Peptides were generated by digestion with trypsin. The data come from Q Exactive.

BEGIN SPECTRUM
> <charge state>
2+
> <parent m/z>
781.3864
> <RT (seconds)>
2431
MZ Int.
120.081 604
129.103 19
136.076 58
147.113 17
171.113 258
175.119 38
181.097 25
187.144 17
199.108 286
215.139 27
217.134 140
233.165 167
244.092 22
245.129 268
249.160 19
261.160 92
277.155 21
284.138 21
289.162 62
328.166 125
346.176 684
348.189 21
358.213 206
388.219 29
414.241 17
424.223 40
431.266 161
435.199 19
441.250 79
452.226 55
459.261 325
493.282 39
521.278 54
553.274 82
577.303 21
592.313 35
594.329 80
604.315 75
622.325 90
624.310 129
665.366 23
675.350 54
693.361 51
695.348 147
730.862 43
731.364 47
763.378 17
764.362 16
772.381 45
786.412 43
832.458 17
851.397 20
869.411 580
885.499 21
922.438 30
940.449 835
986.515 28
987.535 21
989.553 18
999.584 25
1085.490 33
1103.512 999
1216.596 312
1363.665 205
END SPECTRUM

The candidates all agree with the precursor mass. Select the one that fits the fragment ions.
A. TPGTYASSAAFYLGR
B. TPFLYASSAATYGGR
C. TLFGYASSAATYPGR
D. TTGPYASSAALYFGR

B; TPFLYASSAATYGGR. Matched b and y ions: 4 for A, 17 for B, 3 for C and 2 for D.

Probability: 99%
Interpreted peaks:
y11: 1103.512
y10: 940.449
b3: 346.176
immonium F: 120.081
y9: 869.411
b4: 459.261
y12: 1216.596
b2: 199.108
internal PF: 245.129
a2: 171.113
internal PFL: 358.213
y13: 1363.665
internal FL-CO: 233.165
a4: 431.266
y7: 695.348
internal PF-CO: 217.134
y6: 624.310
b3-H2O: 328.166
internal FL: 261.160
b5: 622.325
y5: 553.274
a5: 594.329
b4-H2O: 441.250
b5-H2O: 604.315
y3: 289.162
immonium Y: 136.076
y4: 452.226
internal PFLY: 521.278
b6-H2O: 675.350
b6: 693.361
y14^2+ isotope: 731.364
precursor-H2O^2+: 772.381
y14^2+: 730.862
internal FLY: 424.223
y1: 175.119
internal PFLYA: 592.313
y10-H2O: 922.438
b2-H2O: 181.097
a6: 665.366
internal LYA: 348.189
internal LY: 277.155
y9-H2O: 851.397
internal LY-CO: 249.160
y8-H2O: 764.362